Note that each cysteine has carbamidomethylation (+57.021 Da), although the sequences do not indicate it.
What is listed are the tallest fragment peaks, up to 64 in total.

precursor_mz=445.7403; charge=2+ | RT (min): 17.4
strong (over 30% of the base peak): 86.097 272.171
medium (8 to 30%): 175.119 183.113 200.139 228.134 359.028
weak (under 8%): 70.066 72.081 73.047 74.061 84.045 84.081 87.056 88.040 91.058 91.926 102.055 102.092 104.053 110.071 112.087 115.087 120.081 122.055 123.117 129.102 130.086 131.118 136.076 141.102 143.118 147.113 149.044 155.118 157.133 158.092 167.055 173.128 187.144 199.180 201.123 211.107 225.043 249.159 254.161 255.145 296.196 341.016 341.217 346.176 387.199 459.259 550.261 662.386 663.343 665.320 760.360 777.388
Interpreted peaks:
175.119	y1+ +R
272.171	y2+ +P
387.199	y3+ +D
550.261	y4+ +Y
663.343	y5+ +L
777.388	y6+ +N
228.134	b2+ +LN
341.217	b3+ +L
158.092	y1-NH3+
254.161	y2-H2O+
255.145	y2-NH3+
760.360	y6-NH3+
211.107	b2-NH3+
200.139	a2+
70.066	imm. P
86.097	imm. L/I
87.056	imm. N
88.040	imm. D
112.087	imm. R-NH3
136.076	imm. Y
Proposed peptides: {"LNLYDPR": "90%", "INLYDPR": "10%"}
I/L variants: identical fragment masses.
PTMs: none
Formula: C40H63N11O12
Theoretical neutral mass: 889.4658 Da
Error: +0.3 ppm
Stretches of unproven order: none

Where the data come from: The sample: organism: SEM1b microbial consortium (Ruminiclostridium thermocellum, Coprothermobacter proteolyticus, Methanothermobacter thermautotrophicus and others); material: cells from culture; medium: spruce cellulose medium; time: 13 h. Protease: trypsin. Data were collected with HCD fragmentation on Q Exactive.